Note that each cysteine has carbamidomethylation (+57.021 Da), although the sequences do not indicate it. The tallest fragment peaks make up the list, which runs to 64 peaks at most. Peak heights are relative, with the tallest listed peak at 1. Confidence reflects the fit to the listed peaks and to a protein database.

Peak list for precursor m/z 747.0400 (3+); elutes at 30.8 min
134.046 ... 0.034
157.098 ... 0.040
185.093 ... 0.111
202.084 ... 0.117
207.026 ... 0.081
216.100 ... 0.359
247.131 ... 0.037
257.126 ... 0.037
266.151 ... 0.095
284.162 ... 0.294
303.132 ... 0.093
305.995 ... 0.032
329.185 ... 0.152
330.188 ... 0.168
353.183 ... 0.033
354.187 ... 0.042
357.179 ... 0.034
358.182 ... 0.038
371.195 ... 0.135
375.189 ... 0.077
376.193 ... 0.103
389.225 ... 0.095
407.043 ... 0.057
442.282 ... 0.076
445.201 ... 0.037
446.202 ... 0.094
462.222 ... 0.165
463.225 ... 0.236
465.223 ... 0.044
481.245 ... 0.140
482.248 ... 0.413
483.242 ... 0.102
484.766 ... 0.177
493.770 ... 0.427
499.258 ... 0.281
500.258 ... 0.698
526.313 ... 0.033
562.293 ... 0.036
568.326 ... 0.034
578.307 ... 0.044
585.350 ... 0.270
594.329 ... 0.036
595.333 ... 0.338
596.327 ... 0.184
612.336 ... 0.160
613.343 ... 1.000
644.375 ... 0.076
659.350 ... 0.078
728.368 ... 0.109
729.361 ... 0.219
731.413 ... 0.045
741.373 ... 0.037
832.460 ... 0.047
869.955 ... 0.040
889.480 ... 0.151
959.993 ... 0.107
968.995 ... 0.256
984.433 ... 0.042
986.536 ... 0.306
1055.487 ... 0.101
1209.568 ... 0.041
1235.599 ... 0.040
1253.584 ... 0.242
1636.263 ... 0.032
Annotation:
442.28	y4
644.38	y6 +TT
731.41	y7 +S
832.46	y8 +T
889.48	y9 +G
986.54	y10 +P
493.77	y10++
869.96	y17++
969.00	y19++ +PT
202.08	b2 +SN
303.13	b3 +T
984.43	b9
1055.49	b10 +A
1253.58	b12 +PT
484.77	y10-H2O++
959.99	y19-H2O++
741.37	precursor-NH3+++
353.18	int PTPG
357.18	int TPGT
Sequence: SNTPTPRN(deam)DAPTPGTSTTPGLR (99%)
Elemental formula: C92H151N29O36; Precursor mass error: +4.7 ppm; Explained intensity: 26%; Source protein: Transducin-like enhancer protein 3 (TLE3, Q04726); Residues: 317-338; Protein's organism: Homo sapiens; Observed mass: 2238.098 Da

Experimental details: Sample source (organism): Homo sapiens. The peptides come from proteins digested with trypsin. Fragmentation | HCD.